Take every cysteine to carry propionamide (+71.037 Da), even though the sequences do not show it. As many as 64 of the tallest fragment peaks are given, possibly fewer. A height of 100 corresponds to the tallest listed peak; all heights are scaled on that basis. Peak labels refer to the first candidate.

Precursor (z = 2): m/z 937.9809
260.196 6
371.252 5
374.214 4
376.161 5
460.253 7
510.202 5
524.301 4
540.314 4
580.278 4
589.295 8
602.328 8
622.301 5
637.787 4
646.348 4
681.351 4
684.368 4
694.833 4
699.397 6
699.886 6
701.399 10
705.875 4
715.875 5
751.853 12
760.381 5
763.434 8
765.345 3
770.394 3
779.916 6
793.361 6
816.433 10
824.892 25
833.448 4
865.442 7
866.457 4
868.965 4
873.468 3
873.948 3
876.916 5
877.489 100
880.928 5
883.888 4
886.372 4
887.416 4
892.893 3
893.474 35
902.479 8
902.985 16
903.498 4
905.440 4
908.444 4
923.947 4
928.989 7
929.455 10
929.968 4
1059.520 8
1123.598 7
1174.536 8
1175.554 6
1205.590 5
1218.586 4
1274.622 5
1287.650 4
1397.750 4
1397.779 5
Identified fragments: 460.25 is y4; 589.30 is y5 +E; 865.44 is y7 +LY; 1059.52 is y9 +GH; 1174.54 is y10 +D; 824.89 is y14^2; 602.33 is b5; 701.40 is b6 +V; 816.43 is b7 +D; 1123.60 is b10 +GHL; 684.37 is b6-NH3; 929.46 is precursor-NH3^2; 376.16 is internal FNN
Interpretation: ILFNNVDGHLYELDGR (99%)
Theoretical neutral mass: 1873.9323 Da
Mass error: +8.0 ppm
Share of listed intensity explained: 24%
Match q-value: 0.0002
Protein: Ubiquitin carboxyl-terminal hydrolase isozyme L1 (UCHL1, P09936)
Taxon: Homo sapiens
Order not shown by the fragments: F3-N5, G8-H9, L13-R16

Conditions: organism=Homo sapiens. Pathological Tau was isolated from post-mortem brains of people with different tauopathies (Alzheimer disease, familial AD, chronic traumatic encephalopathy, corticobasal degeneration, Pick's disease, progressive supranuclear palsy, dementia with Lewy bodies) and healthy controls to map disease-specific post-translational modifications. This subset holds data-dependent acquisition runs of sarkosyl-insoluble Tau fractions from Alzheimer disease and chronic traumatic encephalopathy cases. Proteolytic enzyme: trypsin. MS/MS acquired on timsTOF Pro.